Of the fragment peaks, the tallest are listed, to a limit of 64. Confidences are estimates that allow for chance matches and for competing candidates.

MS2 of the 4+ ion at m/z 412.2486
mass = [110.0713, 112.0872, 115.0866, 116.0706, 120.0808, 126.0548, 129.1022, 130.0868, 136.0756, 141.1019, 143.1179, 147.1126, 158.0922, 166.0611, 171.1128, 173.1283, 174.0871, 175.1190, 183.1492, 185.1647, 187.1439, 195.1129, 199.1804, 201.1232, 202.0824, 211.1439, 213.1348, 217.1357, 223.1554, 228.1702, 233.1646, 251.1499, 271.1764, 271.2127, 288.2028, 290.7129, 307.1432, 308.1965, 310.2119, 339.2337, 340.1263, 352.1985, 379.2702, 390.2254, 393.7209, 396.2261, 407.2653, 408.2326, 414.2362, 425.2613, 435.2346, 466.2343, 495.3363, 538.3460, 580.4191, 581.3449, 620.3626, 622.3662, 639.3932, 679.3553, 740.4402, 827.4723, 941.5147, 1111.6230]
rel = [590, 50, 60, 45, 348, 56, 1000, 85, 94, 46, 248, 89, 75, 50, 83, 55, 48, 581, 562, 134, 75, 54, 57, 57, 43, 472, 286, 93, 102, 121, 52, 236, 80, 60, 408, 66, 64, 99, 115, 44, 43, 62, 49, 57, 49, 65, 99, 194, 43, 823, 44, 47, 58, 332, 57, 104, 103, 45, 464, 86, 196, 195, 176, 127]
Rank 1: PPLVKGINSTTIHLR (99%)
Error: -1.4 ppm; Explained intensity: 69%; Precursor neutral mass: 1644.965 Da
Ion assignments:
ion	m/z
y1 +R	175.1190
y2 +L	288.2028
y3 +H	425.2613
y3^2	213.1348
y4 +I	538.3460
y5 +T	639.3932
y6 +T	740.4402
y7 +S	827.4723
y7^2	414.2362
y8 +N	941.5147
y10 +GI	1111.6230
y11^2 +K	620.3626
b2 +PP	195.1129
b3 +L	308.1965
b4 +V	407.2653
y1-NH3	158.0922
y2-NH3	271.1764
y3-NH3	408.2326
y5-NH3	622.3662
a4	379.2702
internal-GI-CO	143.1179
internal-GI	171.1128
internal-NS-CO	174.0871
internal-PL-CO	183.1492
internal-NS	202.0824
internal-PL	211.1439
internal-IH-CO	223.1554
internal-VK	228.1702
internal-IH	251.1499
internal-PLV	310.2119
internal-TIH	352.1985
imm H	110.0713
imm R-NH3	112.0872

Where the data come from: Sample details: run type: standard. The technique used to fragment the peptides was HCD. Origin: chemical peptide synthesis.